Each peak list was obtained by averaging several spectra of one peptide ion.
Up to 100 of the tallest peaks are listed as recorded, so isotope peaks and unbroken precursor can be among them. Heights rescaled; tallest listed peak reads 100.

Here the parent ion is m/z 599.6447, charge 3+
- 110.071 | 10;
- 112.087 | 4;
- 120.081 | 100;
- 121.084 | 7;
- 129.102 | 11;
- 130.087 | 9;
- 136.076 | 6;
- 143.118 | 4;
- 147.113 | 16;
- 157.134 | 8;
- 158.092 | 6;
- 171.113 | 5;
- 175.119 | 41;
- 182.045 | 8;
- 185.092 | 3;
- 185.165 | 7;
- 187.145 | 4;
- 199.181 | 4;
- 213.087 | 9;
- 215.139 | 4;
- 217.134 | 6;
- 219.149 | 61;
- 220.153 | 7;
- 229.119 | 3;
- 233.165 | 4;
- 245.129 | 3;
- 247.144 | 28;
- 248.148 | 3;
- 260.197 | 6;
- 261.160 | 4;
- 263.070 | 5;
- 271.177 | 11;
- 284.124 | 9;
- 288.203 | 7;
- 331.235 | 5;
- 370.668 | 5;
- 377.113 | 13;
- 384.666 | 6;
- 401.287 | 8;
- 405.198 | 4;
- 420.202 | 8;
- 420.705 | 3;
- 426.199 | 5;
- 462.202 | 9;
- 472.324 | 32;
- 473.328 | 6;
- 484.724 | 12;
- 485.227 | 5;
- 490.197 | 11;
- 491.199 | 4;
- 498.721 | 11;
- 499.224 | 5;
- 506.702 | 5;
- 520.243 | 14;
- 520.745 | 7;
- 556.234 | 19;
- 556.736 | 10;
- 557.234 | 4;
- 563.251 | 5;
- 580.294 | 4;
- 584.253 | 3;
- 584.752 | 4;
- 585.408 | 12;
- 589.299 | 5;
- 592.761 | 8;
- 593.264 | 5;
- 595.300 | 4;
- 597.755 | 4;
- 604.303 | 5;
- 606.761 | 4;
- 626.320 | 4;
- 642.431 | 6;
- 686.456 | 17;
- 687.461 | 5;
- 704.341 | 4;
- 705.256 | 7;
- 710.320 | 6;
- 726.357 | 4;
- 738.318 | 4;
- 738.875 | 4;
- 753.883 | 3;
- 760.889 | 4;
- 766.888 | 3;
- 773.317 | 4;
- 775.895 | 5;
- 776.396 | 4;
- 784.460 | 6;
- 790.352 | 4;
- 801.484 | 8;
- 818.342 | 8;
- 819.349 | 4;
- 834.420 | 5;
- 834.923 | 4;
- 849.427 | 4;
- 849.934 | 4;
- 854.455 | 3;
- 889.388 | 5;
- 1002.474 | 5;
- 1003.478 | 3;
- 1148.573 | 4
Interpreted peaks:
175.12,y1 +R
288.20,y2 +L
401.29,y3 +I
472.32,y4 +A
585.41,y5 +I
686.46,y6 +T
801.48,y7 +D
726.36,y13++
775.90,y14++ +V
849.43,y15++ +F
247.14,b2 +VF
584.25,b5 +VAE(k)
158.09,y1-NH3
271.18,y2-NH3
784.46,y7-NH3
766.89,y14-H2O++
219.15,a2
143.12,int. VA-CO
171.11,int. VA
185.09,int. PS
187.15,int. TI-CO
215.14,int. TI
229.12,int. VE
112.09,R-NH3 immonium
120.08,F immonium
121.08,F immonium isotope
220.15,a2 isotope
248.15,b2 isotope
473.33,y4 isotope
687.46,y6 isotope
776.40,y14++ isotope
849.93,y15++ isotope
Peptide call: VFVAEPSVEDTIAILR with a potassium ion in place of a proton (+37.956 Da); the site is not settled
Est. probability: 0.99
Lower-ranked matches: none close

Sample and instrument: Sample from Escherichia coli. Ions fragmented via HCD.